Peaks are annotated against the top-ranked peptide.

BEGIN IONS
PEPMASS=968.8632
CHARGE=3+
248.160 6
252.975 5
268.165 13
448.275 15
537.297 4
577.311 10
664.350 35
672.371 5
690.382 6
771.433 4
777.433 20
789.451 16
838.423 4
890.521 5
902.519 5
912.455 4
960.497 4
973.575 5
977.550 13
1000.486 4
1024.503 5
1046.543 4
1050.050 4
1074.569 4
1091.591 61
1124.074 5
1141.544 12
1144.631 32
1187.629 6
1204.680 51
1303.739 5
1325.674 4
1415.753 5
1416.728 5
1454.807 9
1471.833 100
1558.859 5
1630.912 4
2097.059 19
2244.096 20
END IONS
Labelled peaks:
y2 +TK	248.16
y4 +SL	448.28
y5 +E	577.31
y6 +S	664.35
y7 +L	777.43
y8 +L	890.52
y9 +S	977.55
y10 +N	1091.59
y11 +L	1204.68
y12 +V	1303.74
y14 +PA	1471.83
y15 +S	1558.86
b7	690.38
b8 +V	789.45
b10 +LA	973.58
b12 +NG	1144.63
y10-NH3	1074.57
y10-H2O^2	537.30
y14-NH3	1454.81
y21-NH3^2	1050.05
b7-H2O	672.37
b8-H2O	771.43
b15-NH3	1416.73
internal-PAV	268.17
Ranked matches: {"LAFTTGVVLANGMASPAVLNSLLSESLTK": "secure, 98%"}
Modifications: none; Theoretical neutral mass: 2903.5678 Da; Bond coverage: 16 of 28

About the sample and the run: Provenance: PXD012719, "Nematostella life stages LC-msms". Sample origin: Nematostella vectensis. Digestion of the proteins employed trypsin. Note that the instrument was Q Exactive. Peaks come from MaxQuant's processed lists, in which most multiply charged fragments are given as 1+.